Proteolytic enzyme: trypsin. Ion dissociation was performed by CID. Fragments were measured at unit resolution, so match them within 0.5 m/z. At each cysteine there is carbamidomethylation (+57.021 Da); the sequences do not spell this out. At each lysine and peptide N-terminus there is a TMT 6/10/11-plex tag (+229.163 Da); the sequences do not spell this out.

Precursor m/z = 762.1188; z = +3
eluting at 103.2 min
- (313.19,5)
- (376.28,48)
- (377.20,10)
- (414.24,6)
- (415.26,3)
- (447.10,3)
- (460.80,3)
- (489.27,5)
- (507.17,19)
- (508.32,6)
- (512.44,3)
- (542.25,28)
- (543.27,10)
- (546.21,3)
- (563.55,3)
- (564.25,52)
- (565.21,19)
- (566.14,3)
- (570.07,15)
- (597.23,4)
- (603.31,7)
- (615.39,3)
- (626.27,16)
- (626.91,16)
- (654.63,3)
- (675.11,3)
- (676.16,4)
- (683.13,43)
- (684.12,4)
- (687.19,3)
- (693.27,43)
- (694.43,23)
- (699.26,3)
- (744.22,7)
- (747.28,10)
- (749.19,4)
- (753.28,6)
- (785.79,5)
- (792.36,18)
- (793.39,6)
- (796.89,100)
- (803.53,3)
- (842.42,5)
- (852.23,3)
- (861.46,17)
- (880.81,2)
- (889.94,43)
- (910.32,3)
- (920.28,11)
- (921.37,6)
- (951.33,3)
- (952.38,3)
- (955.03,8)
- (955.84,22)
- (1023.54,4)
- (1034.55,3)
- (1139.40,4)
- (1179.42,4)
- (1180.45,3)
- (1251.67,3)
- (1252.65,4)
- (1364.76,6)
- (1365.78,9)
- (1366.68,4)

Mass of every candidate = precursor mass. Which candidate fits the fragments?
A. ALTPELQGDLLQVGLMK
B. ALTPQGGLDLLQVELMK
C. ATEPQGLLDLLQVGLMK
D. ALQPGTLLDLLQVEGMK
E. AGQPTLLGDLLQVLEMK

Answer: D
The b and y ions that match come to 4 for A, 6 for B, 3 for C, 14 for D and 7 for E.

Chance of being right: 99%
Marked peaks:
376.28: y1
377.20: y1 13C
414.24: b2
460.80: y6 2+
489.27: y2-H2O
507.17: y2
508.32: y2 13C
542.25: b3
543.27: b3 13C
546.21: y3-H2O
564.25: y3
565.21: y3 13C
570.07: b9 2+
626.27: b10 2+
683.13: b11 2+
693.27: y4
694.43: y4 13C
747.28: b12 2+
792.36: y5
793.39: y5 13C
796.89: b13 2+
861.46: b14 2+
889.94: b15 2+
920.28: y6
921.37: y6 13C
955.03: b16 2+
1023.54: b8
1251.67: b10
1364.76: b11